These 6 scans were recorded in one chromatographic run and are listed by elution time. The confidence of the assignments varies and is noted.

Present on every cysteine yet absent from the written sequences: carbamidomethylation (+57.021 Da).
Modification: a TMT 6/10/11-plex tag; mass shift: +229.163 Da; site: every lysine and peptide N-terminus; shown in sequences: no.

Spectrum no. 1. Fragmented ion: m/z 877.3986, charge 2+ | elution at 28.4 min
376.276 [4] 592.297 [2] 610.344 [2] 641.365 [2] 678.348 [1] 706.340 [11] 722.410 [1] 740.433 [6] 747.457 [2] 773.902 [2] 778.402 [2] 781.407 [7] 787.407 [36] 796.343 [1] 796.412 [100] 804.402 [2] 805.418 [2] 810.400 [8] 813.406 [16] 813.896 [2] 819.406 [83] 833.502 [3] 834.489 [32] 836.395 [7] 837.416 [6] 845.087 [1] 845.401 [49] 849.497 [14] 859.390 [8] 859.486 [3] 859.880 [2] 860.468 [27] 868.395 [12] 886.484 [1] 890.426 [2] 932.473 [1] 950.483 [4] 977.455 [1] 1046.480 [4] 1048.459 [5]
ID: TCTNPSSS[Phospho]M[Oxidation]SK (prob. 80%) / TCTNPSS[Phospho]SM[Oxidation]SK (prob. 5%)
Source protein: Uncharacterized protein (PF3D7_1312800, Q8IEJ4)
Annotation (top candidate): y1 (376.28), b3 (592.30), y3 (610.34), a4 (678.35), b4 (706.34), precursor-CH4SO(2+) (845.40), precursor-H2O(2+) (868.40), b6 (890.43), y7-H3PO4 (950.48), b7 (977.46), b8-H3PO4 (1046.48), y7 (1048.46)

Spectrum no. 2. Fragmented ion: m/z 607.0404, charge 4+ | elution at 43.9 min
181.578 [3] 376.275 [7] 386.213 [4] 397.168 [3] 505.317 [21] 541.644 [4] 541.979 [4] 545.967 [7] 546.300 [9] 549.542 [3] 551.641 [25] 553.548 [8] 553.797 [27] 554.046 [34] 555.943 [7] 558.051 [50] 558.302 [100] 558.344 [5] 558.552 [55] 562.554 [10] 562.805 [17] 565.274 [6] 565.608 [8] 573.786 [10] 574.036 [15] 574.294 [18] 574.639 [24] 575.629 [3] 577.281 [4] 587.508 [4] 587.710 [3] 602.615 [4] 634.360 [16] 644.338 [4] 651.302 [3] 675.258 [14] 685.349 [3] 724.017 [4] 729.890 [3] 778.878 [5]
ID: S[Phospho]YDNKIS[Phospho]NNHEEK (prob. 98%)
Mods: phosphorylation on S1 and phosphorylation on S7 | Chemical formula: C89[13C]12H162N23[15N]3O38P2 | Source protein: Guanylate cyclase alpha (GCalpha, Q8IHY1)
Annotation: y1 (376.28), y4(2+) (386.21), b1 (397.17), y2 (505.32), b5-NH3(2+) (565.27), b5(2+) (573.79), b3-H3PO4 (577.28), y3 (634.36), b3 (675.26), b9-H3PO4(2+) (778.88)

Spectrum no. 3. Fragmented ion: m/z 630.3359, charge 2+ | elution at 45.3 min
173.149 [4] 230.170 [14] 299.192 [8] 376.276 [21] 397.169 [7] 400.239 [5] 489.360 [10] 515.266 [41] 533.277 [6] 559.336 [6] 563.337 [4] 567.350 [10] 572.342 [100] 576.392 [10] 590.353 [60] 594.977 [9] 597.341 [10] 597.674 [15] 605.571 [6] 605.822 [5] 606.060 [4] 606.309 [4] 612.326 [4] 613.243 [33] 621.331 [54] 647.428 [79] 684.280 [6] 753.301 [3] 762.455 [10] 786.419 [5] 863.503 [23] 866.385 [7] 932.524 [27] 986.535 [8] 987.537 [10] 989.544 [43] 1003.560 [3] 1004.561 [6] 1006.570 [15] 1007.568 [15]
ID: S[Phospho]TDASLK (prob. 99%)
Mods: phosphorylation on S1 | Chemical formula: C45[13C]8H93N10[15N]2O20P | Source protein: Acyl-CoA synthetase (PF3D7_0215300, O96232)
Annotation: tag ion (230.17), y1 (376.28), b1 (397.17), b2-H3PO4 (400.24), y2 (489.36), b3-H3PO4 (515.27), y3 (576.39), b3 (613.24), precursor-H2O(2+) (621.33), y4 (647.43), b4 (684.28), b5-H2O (753.30), y5 (762.46), b6-H3PO4 (786.42), y6 (863.50), b6-H2O (866.39)

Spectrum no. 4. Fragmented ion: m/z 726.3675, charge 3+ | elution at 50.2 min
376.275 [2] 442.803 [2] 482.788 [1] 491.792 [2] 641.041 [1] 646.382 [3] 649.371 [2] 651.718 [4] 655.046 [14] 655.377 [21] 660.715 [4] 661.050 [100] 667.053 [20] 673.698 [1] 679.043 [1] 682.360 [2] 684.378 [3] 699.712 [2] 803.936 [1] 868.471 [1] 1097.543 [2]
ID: NEVINS[Phospho]NDT[Phospho]RLRK (prob. 90%)
Mods: phosphorylation on S6 and phosphorylation on T9 | Chemical formula: C79[13C]8H153N25[15N]2O33P2 | Source protein: Major facilitator superfamily-related transporter, putative (PF3D7_0614300, C6KSY4)
Annotation: y1 (376.28), y5-H3PO4(2+) (442.80), y5-H2O(2+) (482.79), y5(2+) (491.79), y11-H3PO4(2+) (803.94), b6-H3PO4 (868.47), b8-H3PO4 (1097.54)

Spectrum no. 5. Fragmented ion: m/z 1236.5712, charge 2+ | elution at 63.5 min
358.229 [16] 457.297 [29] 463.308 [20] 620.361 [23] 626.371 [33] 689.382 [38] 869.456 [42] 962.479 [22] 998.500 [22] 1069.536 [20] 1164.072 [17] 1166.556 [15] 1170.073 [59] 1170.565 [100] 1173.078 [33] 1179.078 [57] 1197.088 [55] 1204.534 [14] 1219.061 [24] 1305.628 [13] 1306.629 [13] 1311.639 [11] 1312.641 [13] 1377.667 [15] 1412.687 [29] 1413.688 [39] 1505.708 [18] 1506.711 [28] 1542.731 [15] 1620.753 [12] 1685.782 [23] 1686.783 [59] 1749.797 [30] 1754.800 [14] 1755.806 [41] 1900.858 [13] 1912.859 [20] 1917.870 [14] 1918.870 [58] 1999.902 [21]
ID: QVYS[Phospho]GSETQNAENEYSK (prob. 95%) / QVYSGS[Phospho]ETQNAENEYSK (prob. 5%)
Mods: phosphorylation on S4 | Chemical formula: C96[13C]8H161N24[15N]2O41P | Source protein: Patatin-like phospholipase, putative (PF3D7_0209100, O96176)
Annotation (top candidate): b1 (358.23), b2 (457.30), y2 (463.31), b3 (620.36), y3 (626.37), b4-H3PO4 (689.38), y5 (869.46), b7-H3PO4 (962.48), y6 (998.50), y7 (1069.54), y8-NH3 (1166.56), b10-H3PO4 (1305.63), b10-H3PO4 isotope (1306.63), y9 (1311.64), y9 isotope (1312.64), y10 (1412.69), y10 isotope (1413.69), b12-H3PO4 (1505.71), b12-H3PO4 isotope (1506.71), y13 (1685.78), y14-H3PO4 (1754.80), y15-H3PO4 (1917.87)

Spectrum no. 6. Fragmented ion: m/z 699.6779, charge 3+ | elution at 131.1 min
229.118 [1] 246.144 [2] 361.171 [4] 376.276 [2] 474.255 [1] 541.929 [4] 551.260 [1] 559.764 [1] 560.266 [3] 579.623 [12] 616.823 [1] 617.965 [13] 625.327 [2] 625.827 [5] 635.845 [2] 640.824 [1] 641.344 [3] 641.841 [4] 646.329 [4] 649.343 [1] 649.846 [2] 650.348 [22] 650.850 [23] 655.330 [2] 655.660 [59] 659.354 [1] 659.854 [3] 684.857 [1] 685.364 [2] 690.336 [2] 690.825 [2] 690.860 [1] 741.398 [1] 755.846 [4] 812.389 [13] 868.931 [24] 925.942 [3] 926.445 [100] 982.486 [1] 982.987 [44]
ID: KSS[Phospho]FYEDDLLDIN (prob. 45%) / KSSFY[Phospho]EDDLLDIN (prob. 30%) / KS[Phospho]SFYEDDLLDIN (prob. 25%)
Source protein: Bifunctional glucose-6-phosphate 1-dehydrogenase/6-phosphogluconolactonase (GluPho, Q8IKU0)
Annotation (top candidate): y2-NH3 (229.12), y2 (246.14), y3 (361.17), y4 (474.26), b6(2+) (640.82), b7-H3PO4(2+) (649.34), b7-H3PO4(2+) isotope (649.85), b8(2+) (755.85), b9(2+) (812.39), b10(2+) (868.93), b11(2+) (926.45), b12(2+) (982.99)

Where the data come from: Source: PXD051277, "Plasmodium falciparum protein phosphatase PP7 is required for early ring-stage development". Organism of origin: Plasmodium falciparum 3D7. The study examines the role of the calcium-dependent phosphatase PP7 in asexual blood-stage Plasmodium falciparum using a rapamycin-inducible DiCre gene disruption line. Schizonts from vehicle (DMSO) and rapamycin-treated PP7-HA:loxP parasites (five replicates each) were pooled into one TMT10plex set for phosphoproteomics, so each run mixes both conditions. Experimental condition: strain: 3D7 DiCre PP7-HA:loxP; material: schizonts (saponin-lysed parasite pellet); medium: RPMI 1640 with Albumax II in human erythrocytes; extract: SMOAC phosphopeptide enrichment, basic reversed-phase fractionation; tmt channels: vehicle (DMSO) vs rapamycin-induced PP7 disruption, 5 each; fraction: fraction 4. The protein sample was treated with trypsin for digestion. Which instrument and fragmentation? Orbitrap Eclipse and CID.